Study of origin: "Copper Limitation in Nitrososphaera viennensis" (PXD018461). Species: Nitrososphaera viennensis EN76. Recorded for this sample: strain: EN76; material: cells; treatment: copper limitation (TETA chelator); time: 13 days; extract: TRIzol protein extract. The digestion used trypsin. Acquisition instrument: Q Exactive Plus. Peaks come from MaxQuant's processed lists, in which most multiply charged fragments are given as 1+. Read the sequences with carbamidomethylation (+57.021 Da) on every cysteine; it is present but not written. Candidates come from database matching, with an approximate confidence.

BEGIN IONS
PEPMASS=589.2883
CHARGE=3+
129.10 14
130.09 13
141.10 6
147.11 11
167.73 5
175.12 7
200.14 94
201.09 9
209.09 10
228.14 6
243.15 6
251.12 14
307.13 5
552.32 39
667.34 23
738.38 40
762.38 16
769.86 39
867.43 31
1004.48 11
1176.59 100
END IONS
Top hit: NINKYEHEADTIYR
Confidence: 0.99
Molecular formula: C77H116N22O26
Mass error: -0.0 ppm
Matched intensity: 64%
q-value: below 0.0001
Protein: Putative phosphate transport regulator (NVIE_026490, A0A060HN96)
Organism: Nitrososphaera viennensis
Marked peaks:
175.12	y1
200.14	a2
201.09	int EA
228.14	b2
243.15	int NK
552.32	y4
667.34	y5
738.38	y6
762.38	b6
769.86	y12++
867.43	y7
1004.48	y8